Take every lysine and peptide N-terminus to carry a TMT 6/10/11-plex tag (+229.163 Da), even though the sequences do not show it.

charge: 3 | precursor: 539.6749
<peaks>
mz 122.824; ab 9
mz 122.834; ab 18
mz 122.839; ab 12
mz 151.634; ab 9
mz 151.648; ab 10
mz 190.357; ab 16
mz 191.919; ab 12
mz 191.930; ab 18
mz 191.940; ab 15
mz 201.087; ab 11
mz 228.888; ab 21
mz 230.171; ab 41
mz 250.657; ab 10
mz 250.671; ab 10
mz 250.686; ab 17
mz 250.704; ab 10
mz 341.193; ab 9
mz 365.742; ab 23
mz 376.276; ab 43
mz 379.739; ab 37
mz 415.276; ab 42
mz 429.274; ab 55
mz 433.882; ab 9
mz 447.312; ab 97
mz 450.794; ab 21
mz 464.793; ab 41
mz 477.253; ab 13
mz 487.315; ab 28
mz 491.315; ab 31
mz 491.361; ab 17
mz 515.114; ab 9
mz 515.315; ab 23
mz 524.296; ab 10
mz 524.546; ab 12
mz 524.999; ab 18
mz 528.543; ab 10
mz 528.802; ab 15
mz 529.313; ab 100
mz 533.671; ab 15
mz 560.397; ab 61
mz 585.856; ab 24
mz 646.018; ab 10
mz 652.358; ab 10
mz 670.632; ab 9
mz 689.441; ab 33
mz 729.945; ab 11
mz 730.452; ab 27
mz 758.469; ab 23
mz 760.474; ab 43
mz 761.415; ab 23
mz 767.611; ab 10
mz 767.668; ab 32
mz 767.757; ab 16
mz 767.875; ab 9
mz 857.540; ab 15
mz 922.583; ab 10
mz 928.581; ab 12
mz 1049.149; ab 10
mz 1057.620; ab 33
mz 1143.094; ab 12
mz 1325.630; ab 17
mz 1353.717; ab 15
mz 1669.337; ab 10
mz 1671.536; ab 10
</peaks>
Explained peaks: 201.087 int. AE, 230.171 intact tag, 376.276 y1, 379.739 b5^2+, 429.274 b6^2+, 447.312 y2, 464.793 b7^2+, 529.313 b8^2+, 533.671 p-H2O^3+, 560.397 y3, 585.856 b9^2+, 689.441 y4, 758.469 b5, 760.474 y5, 857.540 b6, 928.581 b7, 1057.620 b8
Shortlist:
* RVTTAVAELAK (99%)
Modifications: only the fixed ones
Molecular formula: C66[13C]8H131N17[15N]2O20
Matched intensity: 49%
Observed mass: 1616.003 Da

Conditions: The sample is from Lacticaseibacillus rhamnosus. Experimental condition: strain: BS-Pro-8 (KCTC 15876BP); material: bacterial vesicles (extracellular vesicles and cell-derived vesicles, pooled); method: TMT 6-plex, nano-LC C18, Orbitrap Exploris 480; tmt channels: extracellular vesicles and cell-derived vesicles. Peptides were generated by digestion with trypsin. The data were collected using HCD fragmentation.